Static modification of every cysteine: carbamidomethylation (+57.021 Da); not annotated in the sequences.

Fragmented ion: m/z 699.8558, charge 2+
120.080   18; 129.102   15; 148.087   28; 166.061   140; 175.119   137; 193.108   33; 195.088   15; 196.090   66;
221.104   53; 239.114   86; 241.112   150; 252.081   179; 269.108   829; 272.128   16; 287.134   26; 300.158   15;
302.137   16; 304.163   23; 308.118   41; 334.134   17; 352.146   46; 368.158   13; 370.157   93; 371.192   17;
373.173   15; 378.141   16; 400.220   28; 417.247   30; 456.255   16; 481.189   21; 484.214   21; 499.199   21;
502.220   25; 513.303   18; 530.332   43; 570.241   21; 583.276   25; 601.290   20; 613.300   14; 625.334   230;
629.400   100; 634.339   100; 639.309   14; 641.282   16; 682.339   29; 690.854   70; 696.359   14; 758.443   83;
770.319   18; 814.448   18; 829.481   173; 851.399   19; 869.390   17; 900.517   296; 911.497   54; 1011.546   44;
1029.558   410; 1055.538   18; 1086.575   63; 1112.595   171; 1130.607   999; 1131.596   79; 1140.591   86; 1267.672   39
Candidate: MHTEAAEVLLER (prob. 0.99)
Mods: none | Elemental formula: C59H99N17O20S | Precursor error: -0.2 ppm | Explained intensity: 80% | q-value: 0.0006 | Protein match: 3-hydroxyisobutyryl-CoA hydrolase, mitochondrial (Hibch, Q8QZS1) | Species: Mus musculus | Precursor neutral mass: 1397.697 Da | Residues the ladder does not order: none
Peak assignments:
175.119	y1 +R
304.163	y2 +E
417.247	y3 +L
530.332	y4 +L
629.400	y5 +V
758.443	y6 +E
829.481	y7 +A
900.517	y8 +A
1029.558	y9 +E
1130.607	y10 +T
1267.672	y11 +H
634.339	y11(2+)
269.108	b2 +MH
370.157	b3 +T
499.199	b4 +E
570.241	b5 +A
770.319	b7 +AE
869.390	b8 +V
287.134	y2-NH3
400.220	y3-NH3
513.303	y4-NH3
1011.546	y9-H2O
1112.595	y10-H2O
625.334	y11-H2O(2+)
352.146	b3-H2O
481.189	b4-H2O
241.112	a2
690.854	prec-H2O(2+)
221.104	internal HT-H2O
239.114	internal HT
300.158	internal AEV
302.137	internal TEA
368.158	internal HTE
371.192	internal AAEV
373.173	internal TEAA

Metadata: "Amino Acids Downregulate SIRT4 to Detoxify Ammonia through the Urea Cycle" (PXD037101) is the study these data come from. In terms of species, the sample is from Mus musculus. Digested with trypsin. The instrument in this experiment was Orbitrap Fusion Lumos; ions were fragmented by HCD.